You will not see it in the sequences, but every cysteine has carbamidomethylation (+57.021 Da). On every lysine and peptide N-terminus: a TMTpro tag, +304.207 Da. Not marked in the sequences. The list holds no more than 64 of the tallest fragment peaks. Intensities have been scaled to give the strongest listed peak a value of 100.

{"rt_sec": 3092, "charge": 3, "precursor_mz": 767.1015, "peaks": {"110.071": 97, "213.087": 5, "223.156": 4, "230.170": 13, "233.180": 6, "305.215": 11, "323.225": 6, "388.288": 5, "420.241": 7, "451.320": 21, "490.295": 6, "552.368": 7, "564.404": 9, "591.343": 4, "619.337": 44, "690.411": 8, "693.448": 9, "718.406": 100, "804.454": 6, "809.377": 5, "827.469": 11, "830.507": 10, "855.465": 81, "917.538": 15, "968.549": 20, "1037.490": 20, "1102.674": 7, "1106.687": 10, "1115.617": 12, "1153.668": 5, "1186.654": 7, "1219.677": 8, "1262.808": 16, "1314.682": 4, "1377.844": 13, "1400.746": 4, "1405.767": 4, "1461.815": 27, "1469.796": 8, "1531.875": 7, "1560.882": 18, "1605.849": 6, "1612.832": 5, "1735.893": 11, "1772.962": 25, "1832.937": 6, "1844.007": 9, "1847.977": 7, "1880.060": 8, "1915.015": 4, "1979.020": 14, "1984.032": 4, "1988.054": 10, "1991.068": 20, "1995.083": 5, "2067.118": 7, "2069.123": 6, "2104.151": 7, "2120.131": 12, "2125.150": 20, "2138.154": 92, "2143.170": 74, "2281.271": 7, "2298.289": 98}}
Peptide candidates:
  DNSGMIDKHELK (99%)
Modified residues: only the fixed ones; Calculated mass: 2298.2824 Da; Mass error: +0.1 ppm; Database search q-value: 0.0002; Observed mass: 2298.283 Da
Fragment annotation:
| m/z | ion |
|---|---|
| 451.320 | y1 |
| 564.404 | y2 |
| 693.448 | y3 |
| 830.507 | y4 |
| 1262.808 | y5 |
| 1377.844 | y6 |
| 1880.060 | y11 |
| 420.241 | b1 |
| 809.377 | b5 |
| 1037.490 | b7 |
| 1469.796 | b8 |
| 1735.893 | b10 |
| 110.071 | H immonium |
| 305.215 | cleaved tag |

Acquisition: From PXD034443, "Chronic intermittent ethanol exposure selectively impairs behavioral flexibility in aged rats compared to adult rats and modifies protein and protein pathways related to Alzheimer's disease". The sample material stems from Rattus norvegicus. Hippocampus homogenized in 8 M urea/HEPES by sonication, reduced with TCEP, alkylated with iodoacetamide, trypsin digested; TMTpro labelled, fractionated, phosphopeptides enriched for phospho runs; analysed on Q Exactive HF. Recorded for this sample: material: hippocampus; time: young adult (8 weeks old at start); tmt mix: ethanol gavage and water gavage rats; fraction: 1. enzyme=trypsin. Spectrometer: Q Exactive HF.